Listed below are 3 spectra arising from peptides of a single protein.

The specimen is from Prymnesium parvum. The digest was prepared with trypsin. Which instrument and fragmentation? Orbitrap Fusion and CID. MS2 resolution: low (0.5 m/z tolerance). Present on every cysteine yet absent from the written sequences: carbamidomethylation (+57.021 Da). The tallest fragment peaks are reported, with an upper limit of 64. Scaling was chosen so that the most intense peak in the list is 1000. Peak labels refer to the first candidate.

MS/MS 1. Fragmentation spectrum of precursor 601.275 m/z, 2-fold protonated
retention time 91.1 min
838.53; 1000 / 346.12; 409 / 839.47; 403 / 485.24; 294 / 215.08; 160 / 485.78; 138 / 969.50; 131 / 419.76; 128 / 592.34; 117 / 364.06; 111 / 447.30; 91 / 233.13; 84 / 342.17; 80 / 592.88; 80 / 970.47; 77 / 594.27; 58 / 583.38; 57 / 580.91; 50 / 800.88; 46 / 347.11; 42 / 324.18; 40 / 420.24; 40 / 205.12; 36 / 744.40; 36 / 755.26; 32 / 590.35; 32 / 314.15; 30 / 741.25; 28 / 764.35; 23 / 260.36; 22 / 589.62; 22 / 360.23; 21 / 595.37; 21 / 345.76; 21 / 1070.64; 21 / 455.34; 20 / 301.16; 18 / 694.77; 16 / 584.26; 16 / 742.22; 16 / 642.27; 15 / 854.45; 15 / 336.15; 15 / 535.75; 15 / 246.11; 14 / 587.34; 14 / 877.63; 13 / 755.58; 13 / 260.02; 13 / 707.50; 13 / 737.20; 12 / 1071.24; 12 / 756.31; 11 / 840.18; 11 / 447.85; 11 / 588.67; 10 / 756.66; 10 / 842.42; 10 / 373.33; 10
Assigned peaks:
| m/z | ion |
|---|---|
| 205.12 | a2 |
| 215.08 | b2-H2O |
| 233.13 | b2 |
| 342.17 | y3-H2O |
| 346.12 | b3-H2O |
| 360.23 | y3 |
| 364.06 | b3 |
| 419.76 | y7²⁺ |
| 447.30 | y4 |
| 485.24 | y8²⁺ |
| 590.35 | b5-H2O |
| 592.34 | parent-H2O²⁺ |
| 594.27 | y5 |
| 595.37 | y5 isotope |
| 741.25 | y6 |
| 742.22 | y6 isotope |
| 755.26 | b6 |
| 838.53 | y7 |
| 839.47 | y7 isotope |
| 969.50 | y8 |
| 970.47 | y8 isotope |
| 1070.64 | y9 |
Putative peptide: MTMPFFSNAR
Probability: 99%
Lower-ranked matches: n/a

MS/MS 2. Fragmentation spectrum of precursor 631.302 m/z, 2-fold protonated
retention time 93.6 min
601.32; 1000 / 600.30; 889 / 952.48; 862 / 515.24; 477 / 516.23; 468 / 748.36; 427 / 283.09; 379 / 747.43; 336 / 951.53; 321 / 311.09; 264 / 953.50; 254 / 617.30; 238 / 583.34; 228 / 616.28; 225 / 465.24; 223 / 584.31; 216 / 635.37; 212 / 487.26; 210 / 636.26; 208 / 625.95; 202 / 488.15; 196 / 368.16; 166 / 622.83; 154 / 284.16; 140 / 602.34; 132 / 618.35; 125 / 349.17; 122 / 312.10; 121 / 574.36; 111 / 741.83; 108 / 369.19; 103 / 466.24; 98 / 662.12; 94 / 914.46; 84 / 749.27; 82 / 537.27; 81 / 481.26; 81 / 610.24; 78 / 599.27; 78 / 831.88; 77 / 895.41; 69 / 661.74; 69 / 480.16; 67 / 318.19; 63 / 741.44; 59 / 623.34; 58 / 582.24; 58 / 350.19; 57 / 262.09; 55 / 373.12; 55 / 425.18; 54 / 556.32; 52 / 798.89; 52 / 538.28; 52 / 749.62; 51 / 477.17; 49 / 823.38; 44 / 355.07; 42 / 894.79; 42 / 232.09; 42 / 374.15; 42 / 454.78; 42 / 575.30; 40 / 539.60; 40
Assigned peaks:
| m/z | ion |
|---|---|
| 262.09 | y2 |
| 283.09 | a2 |
| 311.09 | b2 |
| 349.17 | y3 |
| 368.16 | b3 |
| 480.16 | y4 |
| 487.26 | a4 |
| 515.24 | b4 |
| 537.27 | y5 |
| 610.24 | b5-H2O |
| 616.28 | y6-H2O |
| 617.30 | y6-NH3 |
| 618.35 | y6-NH3 isotope |
| 747.43 | y7 |
| 895.41 | b8-H2O |
| 951.53 | y9 |
Putative peptide: FYGFIPGMSSR
Probability: 99%
Lower-ranked matches: n/a

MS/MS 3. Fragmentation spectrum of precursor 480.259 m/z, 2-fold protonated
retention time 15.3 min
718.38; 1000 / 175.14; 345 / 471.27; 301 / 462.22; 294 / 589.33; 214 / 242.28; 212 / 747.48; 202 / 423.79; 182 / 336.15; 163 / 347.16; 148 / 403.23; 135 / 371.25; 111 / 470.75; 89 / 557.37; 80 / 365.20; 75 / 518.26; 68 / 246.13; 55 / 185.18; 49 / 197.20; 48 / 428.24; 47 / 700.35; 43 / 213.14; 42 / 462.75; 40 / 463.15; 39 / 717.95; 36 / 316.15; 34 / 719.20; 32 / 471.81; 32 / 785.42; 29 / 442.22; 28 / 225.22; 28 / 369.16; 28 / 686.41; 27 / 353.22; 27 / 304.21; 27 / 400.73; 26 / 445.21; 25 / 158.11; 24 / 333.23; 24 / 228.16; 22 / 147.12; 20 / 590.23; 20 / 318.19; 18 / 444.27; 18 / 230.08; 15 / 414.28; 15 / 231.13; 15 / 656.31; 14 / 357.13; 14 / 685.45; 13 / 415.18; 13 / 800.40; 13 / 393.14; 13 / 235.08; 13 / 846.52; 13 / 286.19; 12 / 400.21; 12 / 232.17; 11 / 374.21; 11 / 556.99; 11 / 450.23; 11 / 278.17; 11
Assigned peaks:
| m/z | ion |
|---|---|
| 158.11 | y1-NH3 |
| 175.14 | y1 |
| 225.22 | b2-NH3 |
| 242.28 | b2 |
| 304.21 | y2 |
| 353.22 | b3-H2O |
| 371.25 | b3 |
| 403.23 | y3 |
| 423.79 | y7²⁺ |
| 442.22 | b4 |
| 471.27 | parent-H2O²⁺ |
| 518.26 | y4 |
| 557.37 | b5 |
| 589.33 | y5 |
| 590.23 | y5 isotope |
| 700.35 | y6-H2O |
| 718.38 | y6 |
| 719.20 | y6 isotope |
| 785.42 | b7 |
Putative peptide: LKEADVER
Probability: 99%
Lower-ranked matches: n/a

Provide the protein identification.
AAA+ ATPase domain-containing protein (AB1Y20_006313, A0AB34J2D3).

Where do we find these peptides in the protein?
LKEADVER (68-75), FYGFIPGMSSR (286-296), MTMPFFSNAR (342-351).

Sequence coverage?
Residues covered: 29; residues in the protein: 413; coverage: 7%.